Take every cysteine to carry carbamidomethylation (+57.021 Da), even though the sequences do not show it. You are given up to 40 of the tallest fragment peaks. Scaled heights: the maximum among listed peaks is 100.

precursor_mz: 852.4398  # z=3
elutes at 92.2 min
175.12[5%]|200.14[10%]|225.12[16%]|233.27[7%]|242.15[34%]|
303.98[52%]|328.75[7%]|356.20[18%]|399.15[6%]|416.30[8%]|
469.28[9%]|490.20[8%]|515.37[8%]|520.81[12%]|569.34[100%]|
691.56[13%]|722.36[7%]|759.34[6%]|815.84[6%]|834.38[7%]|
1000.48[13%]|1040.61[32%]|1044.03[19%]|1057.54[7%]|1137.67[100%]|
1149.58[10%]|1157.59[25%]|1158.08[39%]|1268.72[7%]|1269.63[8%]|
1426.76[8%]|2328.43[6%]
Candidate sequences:
* LQNLSDSIEEGTMPPELADVIKR | 0.99
Modifications: none
Explained intensity: 75%
Bonds covered: 11 of 22
Fragment ions: 175.12 (y1); 416.30 (y3); 515.37 (y4); 1040.61 (y9); 520.81 (y9++); 1137.67 (y10); 569.34 (y10++); 1268.72 (y11); 1426.76 (y13); 1044.03 (y19++); 1157.59 (y21++); 242.15 (b2); 356.20 (b3); 469.28 (b4); 1000.48 (b9); 200.14 (y3-NH3++); 225.12 (b2-NH3); 1158.08 (y21++ iso1)

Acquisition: Sample from Danio rerio. Sample details: material: photoreceptor outer segments (retina); genotype: wild type sibling; time: adult, 5 months; extract: sucrose gradient enriched outer segments. Protease used: trypsin. Spectra from Q Exactive HF, fragmentation method HCD.